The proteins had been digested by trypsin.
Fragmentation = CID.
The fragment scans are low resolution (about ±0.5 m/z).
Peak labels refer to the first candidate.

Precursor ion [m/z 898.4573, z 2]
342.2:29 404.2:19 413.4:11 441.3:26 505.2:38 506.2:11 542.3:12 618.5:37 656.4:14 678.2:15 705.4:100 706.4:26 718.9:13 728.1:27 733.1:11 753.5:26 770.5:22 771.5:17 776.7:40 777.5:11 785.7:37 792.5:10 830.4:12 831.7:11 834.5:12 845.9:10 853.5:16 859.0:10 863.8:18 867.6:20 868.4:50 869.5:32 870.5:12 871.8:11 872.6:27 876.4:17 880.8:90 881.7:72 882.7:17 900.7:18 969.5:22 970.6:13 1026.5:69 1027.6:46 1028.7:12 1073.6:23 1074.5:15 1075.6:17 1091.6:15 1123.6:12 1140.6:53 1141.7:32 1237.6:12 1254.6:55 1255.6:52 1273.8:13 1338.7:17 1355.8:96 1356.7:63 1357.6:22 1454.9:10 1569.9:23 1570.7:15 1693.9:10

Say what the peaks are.
404.2 (y4+), 505.2 (y5+), 618.5 (y6+), 705.4 (y7+), 868.4 (y8+), 969.5 (y9+), 1026.5 (y10+), 1140.6 (y11+), 1254.6 (y12+), 1355.8 (y13+), 1454.9 (y14+), 728.1 (y14++), 1569.9 (y15+), 785.7 (y15++), 342.2 (b3+), 441.3 (b4+), 542.3 (b5+), 656.4 (b6+), 770.5 (b7+), 1091.6 (b10+), 1237.6 (y12-NH3+), 1338.7 (y13-NH3+), 753.5 (b7-NH3+), 1073.6 (b10-H2O+), 1273.8 (b12-H2O+), 413.4 (a4+), 506.2 (y5+ 13C), 706.4 (y7+ 13C), 869.5 (y8+ 13C), 970.6 (y9+ 13C), 1027.6 (y10+ 13C), 1141.7 (y11+ 13C), 1255.6 (y12+ 13C), 1356.7 (y13+ 13C), 1570.7 (y15+ 13C)

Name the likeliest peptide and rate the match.
1) IIDVTNNGTYSLTDAAK [99%]

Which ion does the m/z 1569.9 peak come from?
mz=1569.9; ion=y15+; description=the last 15 residues (DVTNNGTYSLTDAAK), charge 1+